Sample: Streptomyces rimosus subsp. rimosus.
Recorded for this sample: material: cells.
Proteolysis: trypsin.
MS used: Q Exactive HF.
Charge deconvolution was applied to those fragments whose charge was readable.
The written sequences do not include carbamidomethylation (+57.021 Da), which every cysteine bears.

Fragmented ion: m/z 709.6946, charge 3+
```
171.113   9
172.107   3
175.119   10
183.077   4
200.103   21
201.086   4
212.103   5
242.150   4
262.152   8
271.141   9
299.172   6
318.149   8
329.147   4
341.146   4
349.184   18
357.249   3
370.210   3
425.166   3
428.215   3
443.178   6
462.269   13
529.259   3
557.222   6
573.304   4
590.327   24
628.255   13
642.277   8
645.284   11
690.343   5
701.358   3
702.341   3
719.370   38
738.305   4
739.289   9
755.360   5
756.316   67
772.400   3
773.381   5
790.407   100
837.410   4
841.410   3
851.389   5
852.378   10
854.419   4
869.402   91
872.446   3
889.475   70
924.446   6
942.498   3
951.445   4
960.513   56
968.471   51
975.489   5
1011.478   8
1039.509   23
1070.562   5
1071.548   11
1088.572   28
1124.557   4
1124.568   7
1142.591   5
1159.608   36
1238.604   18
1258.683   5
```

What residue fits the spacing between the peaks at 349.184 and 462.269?
The gap amounts to 113.085; the matching residue is leucine or isoleucine (L/I) at residue mass 113.084.

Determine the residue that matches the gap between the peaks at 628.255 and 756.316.
The residue mass of glutamine (Q) is 128.059, which matches the gap of 128.061.

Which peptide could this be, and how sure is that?
1) NPETDAQLVAQAVAEQLSSR [99%]

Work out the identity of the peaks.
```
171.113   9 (int(VA))
172.107   3 (int(AQ-CO))
175.119   10 (y1+)
183.077   4 (int(AE-H2O))
200.103   21 (int(AQ))
201.086   4 (int(AE))
212.103   5 (b2+)
242.150   4 (int(QL))
262.152   8 (y2+)
271.141   9 (int(AQA))
299.172   6 (int(VAQ))
318.149   8 (?)
329.147   4 (int(AEQ))
341.146   4 (b3+)
349.184   18 (y3+)
357.249   3 (?)
370.210   3 (int(VAQA))
425.166   3 (b4-NH3+)
428.215   3 (int(DAQL))
443.178   6 (int(PETD))
462.269   13 (y4+)
529.259   3 (?)
557.222   6 (b5+)
573.304   4 (y5-NH3+)
590.327   24 (y5+)
628.255   13 (b6+)
642.277   8 (int(PETDAQ))
645.284   11 (?)
690.343   5 (?)
701.358   3 (y6-H2O+)
702.341   3 (y6-NH3+)
719.370   38 (y6+)
738.305   4 (b7-H2O+)
739.289   9 (b7-NH3+)
755.360   5 (?)
756.316   67 (b7+)
772.400   3 (y7-H2O+)
773.381   5 (y7-NH3+)
790.407   100 (y7+)
837.410   4 (?)
841.410   3 (a8+)
851.389   5 (b8-H2O+)
852.378   10 (b8-NH3+)
854.419   4 (?)
869.402   91 (b8+)
872.446   3 (y8-NH3+)
889.475   70 (y8+)
924.446   6 (?)
942.498   3 (y9-H2O+)
951.445   4 (b9-NH3+)
960.513   56 (y9+)
968.471   51 (b9+)
975.489   5 (?)
1011.478   8 (?)
1039.509   23 (b10+)
1070.562   5 (y10-H2O+)
1071.548   11 (y10-NH3+)
1088.572   28 (y10+)
1124.557   4 (?)
1124.568   7 (?)
1142.591   5 (y11-NH3+)
1159.608   36 (y11+)
1238.604   18 (b12+)
1258.683   5 (y12+)
```

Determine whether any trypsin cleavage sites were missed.
It has none.

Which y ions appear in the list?
y1, y2, y3, y4, y5, y6, y7, y8, y9, y10, y11 and y12.

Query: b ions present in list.
b2, b3, b5, b6, b7, b8, b9, b10 and b12.

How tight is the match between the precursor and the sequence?
Compared with the calculated m/z (709.6941), the error amounts to +0.7 ppm.